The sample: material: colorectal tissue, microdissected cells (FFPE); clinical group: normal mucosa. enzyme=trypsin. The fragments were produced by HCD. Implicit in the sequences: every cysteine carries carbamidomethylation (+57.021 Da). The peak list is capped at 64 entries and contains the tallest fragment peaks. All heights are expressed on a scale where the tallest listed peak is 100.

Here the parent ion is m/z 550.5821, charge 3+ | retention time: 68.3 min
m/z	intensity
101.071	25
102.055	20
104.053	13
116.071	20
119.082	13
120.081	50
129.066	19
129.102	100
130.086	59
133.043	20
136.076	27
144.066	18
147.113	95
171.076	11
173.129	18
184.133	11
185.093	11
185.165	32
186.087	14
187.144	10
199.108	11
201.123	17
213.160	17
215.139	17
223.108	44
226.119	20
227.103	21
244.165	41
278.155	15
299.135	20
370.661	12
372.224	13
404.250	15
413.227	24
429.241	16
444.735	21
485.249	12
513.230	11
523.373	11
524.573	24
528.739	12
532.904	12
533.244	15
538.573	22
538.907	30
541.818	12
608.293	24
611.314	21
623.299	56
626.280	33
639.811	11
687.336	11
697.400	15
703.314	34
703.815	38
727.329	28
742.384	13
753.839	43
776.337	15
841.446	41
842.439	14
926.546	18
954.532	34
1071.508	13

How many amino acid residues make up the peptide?
It has 14 residues.

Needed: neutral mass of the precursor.
Mass (neutral) 1648.724 Da, computed as (m/z − 1.00728) × 3.

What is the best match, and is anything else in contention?
[+42.0106]-TTCSRQFTSSSSMK (secure, 99%)

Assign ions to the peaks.
129.102 is y1-H2O | 147.113 is y1 | 130.086 is y1-NH3 | 623.299 is y11²⁺ | 120.081 is immonium F | 753.839 is y13²⁺ | 703.815 is y12²⁺ M+1 | 703.314 is y12²⁺ | 626.280 is y6 | 727.329 is y7 | 101.071 is immonium Q | 227.103 is b2-H2O | 116.071 is a1 | 133.043 is immonium C(cam) | 144.066 is b1 | 776.337 is b6 | 278.155 is y2 | 104.053 is immonium M

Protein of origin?
Keratin, type I cytoskeletal 14 (KRT14, P02533), residues 2 to 15; the same sequence is also encoded elsewhere (other genes: 1).